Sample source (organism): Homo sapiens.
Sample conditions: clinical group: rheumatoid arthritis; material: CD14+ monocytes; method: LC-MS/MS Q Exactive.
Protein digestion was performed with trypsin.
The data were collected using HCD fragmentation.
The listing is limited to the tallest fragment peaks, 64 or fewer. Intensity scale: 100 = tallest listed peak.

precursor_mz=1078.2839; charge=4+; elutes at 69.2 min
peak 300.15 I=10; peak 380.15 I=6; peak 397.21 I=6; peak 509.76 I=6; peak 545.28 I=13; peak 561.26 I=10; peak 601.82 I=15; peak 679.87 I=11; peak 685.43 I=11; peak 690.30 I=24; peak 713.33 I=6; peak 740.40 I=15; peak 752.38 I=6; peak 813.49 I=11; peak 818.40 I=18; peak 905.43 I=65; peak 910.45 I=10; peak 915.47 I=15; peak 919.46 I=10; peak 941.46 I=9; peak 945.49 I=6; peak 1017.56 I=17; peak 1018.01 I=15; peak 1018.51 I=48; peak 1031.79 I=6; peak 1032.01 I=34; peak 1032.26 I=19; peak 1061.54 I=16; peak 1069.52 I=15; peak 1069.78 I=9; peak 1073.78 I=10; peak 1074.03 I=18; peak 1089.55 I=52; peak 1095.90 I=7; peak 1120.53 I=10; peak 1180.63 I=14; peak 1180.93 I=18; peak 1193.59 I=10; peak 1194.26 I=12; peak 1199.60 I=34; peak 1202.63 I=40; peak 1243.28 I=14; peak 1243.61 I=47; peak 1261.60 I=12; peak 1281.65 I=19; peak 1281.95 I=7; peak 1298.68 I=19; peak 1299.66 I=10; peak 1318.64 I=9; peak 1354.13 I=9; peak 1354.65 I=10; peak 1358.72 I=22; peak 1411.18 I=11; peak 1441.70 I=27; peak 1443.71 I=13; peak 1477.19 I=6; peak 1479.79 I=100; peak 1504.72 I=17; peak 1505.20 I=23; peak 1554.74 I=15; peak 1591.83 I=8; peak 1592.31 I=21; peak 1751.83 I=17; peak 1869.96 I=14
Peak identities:
561.26: y4+
690.30: y5+ +E
818.40: y6+ +K
905.43: y7+ +S
1018.51: y8+ +L
509.76: y8++
1089.55: y9+ +A
545.28: y9++
1202.63: y10+ +L
601.82: y10++
1358.72: y12+ +GV
679.87: y12++
1061.54: y28+++
1199.60: y33+++
1243.28: y34+++ +M
713.33: b7+
1354.13: b26++
1504.72: b29++ +LMG
1073.78: precursor-NH3++++
300.15: internal TPT
397.21: internal GPEL
1074.03: precursor-NH3++++ M+1
1243.61: y34+++ M+1
Candidate: GQGPELMGGAQTPTKQPEEREAGEVELMGVLALSKEEQER as its M+1 isotope
Probability: 75%
Next best: GQGPELMGGAQTPTKQ(+0.98)PEEREAGEVELMGVLALSKEEQER, 10%
Protein: Apolipoprotein B receptor (APOBR, Q0VD83)